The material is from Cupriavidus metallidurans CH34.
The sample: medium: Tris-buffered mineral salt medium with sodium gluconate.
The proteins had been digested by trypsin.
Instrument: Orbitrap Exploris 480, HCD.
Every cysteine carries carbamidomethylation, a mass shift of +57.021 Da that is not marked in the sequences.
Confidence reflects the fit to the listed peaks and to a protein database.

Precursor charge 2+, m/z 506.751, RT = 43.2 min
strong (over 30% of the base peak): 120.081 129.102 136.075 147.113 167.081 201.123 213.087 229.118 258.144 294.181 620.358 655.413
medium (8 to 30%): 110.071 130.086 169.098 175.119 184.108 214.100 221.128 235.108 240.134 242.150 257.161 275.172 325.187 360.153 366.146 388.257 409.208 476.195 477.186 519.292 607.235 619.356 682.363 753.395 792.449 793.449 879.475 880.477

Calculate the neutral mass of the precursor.
M = (m/z − 1.00728) × 2 = 1011.487 Da.

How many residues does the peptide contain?
The peptide has 8 residues.

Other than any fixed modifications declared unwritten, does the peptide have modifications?
None to report.

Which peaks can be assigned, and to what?
129.102 -> y1-H2O+; 130.086 -> y1-NH3+; 136.075 -> Y immonium; 147.113 -> y1+; 257.161 -> y2-H2O+; 258.144 -> y2-NH3+; 275.172 -> y2+; 366.146 -> MAY internal; 388.257 -> y3+; 476.195 -> b4-H2O+; 477.186 -> b4-NH3+; 519.292 -> y4+; 607.235 -> b5-H2O+; 682.363 -> y5+; 753.395 -> y6+

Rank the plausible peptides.
QMAYMIQK (99%)

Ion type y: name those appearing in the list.
y1, y2, y3, y4, y5 and y6.

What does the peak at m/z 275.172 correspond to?
m/z 275.172 is due to y2+, that is, the last 2 residues (QK), charge 1+.

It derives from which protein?
Small ribosomal subunit protein bS6 (rpsF, Q1LLW8), residues 46 to 53.